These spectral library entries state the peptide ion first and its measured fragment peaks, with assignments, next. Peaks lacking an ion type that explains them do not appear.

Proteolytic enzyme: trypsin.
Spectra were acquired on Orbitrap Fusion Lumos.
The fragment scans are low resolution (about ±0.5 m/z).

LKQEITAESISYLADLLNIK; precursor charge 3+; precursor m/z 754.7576
129.1:40 (y1-H2O+)
136.2:95 (immonium Y)
147.1:24 (y1+)
374.2:41 (y3+)
470.3:25 (y4-NH3+)
487.4:33 (y4+)
600.4:36 (y5+)
612.4:36 (b5+)
715.4:75 (y6+)
740.3:23 (y13++)
786.5:100 (y7+)
899.6:60 (y8+)
1000.6:28 (b9+)
1149.6:34 (y10+)
P(correct): 99%

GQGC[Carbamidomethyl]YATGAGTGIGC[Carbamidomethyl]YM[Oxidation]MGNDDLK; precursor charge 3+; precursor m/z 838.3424
129.1:53 (y1-H2O+)
136.1:92 (immonium Y)
147.2:50 (y1+)
169.1:31 (b2-NH3+)
186.1:50 (b2+)
243.3:31 (y2-NH3+ or b3+)
260.2:68 (y2+)
357.2:25 (y3-H2O+)
375.2:42 (y3+)
403.2:26 (b4+)
566.2:29 (b5+)
604.3:30 (y5+)
661.4:100 (y6+)
662.4:34 (y6+ M+1)
720.3:23 (b7-H2O+)
774.5:27 (y7-H2O+)
792.3:97 (y7+)
939.4:51 (y8+)
940.4:27 (y8+ M+1)
1102.5:27 (y9+)
1319.5:22 (y11+)
P(correct): 90%
Alternatives: GQGC[Carbamidomethyl]YATGAGTGIGC[Carbamidomethyl]YMM[Oxidation]GNDDLK (confidence 10%)

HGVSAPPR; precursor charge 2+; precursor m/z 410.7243
167.1:9 (a2+)
175.1:11 (y1+)
195.2:48 (b2+)
266.2:3 (a3+)
276.3:17 (b3-H2O+)
294.2:12 (b3+)
351.3:3 (y3-H2O+)
352.3:27 (y3-NH3+)
353.4:3 (y3-NH3+ M+1)
363.3:2 (b4-H2O+)
369.4:14 (y3+)
381.4:2 (b4+)
401.8:9 (p-H2O++)
424.3:2 (a5+)
434.2:4 (b5-H2O+)
440.3:8 (y4+)
452.4:9 (b5+)
527.4:42 (y5+)
528.4:2 (y5+ M+1)
549.5:2 (b6+)
626.5:30 (y6+)
627.4:3 (y6+ M+1)
665.4:2 (y7-H2O+)
683.5:100 (y7+)
684.4:9 (y7+ M+1)
P(correct): 99%

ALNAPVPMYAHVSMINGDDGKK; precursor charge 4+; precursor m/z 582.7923
136.2:22 (immonium Y)
147.1:12 (y1+)
157.1:62 (a2+)
185.2:40 (b2+)
299.2:43 (b3+)
332.4:14 (y3+)
370.2:18 (b4+)
588.4:47 (y16+++)
619.3:13 (y6+)
733.4:16 (y7+)
881.9:100 (y16++)
931.7:11 (y17++)
980.0:13 (y18++)
1064.5:16 (y10+)
P(correct): 99%

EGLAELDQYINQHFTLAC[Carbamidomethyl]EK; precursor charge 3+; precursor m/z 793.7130
136.1:38 (immonium Y)
147.2:38 (y1+)
187.1:100 (b2+)
254.3:33 (y4++)
300.2:47 (b3+)
343.2:37 (a4+)
353.2:36 (b4-H2O+)
436.2:37 (y3+)
507.3:42 (y4+)
762.5:43 (y12++)
883.9:39 (y14++)
940.5:32 (y15++)
1005.2:56 (y16++)
P(correct): 99%